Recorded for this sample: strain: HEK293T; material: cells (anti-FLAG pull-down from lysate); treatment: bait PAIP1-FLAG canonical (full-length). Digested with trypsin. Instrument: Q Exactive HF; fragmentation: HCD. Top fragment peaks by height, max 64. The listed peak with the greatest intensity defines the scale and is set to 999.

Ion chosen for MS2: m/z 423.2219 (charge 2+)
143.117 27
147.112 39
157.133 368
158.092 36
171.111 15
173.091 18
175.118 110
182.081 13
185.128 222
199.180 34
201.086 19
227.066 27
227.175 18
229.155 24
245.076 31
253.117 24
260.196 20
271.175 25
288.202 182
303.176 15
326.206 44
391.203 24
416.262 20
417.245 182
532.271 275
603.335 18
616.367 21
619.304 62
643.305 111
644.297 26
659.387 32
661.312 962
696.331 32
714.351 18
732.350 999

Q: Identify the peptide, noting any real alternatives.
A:
1. LAEDELR, 0.99

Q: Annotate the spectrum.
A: 157.13 [a2], 158.09 [y1-NH3], 173.09 [internal AE-CO], 175.12 [y1], 185.13 [b2], 201.09 [internal AE], 227.07 [internal ED-H2O], 245.08 [internal ED], 271.18 [y2-NH3], 288.20 [y2], 417.25 [y3], 532.27 [y4], 643.31 [y5-H2O], 661.31 [y5], 732.35 [y6]

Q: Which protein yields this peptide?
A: ADP-ribosylation factor 1 (ARF1, P84077), residues 111 to 117; number of other genes with the same peptide: 2.

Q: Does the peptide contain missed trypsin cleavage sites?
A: Zero.

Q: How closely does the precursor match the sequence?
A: Calculation gives m/z 423.2218, hence an error of +0.2 ppm.

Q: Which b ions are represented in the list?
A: b2.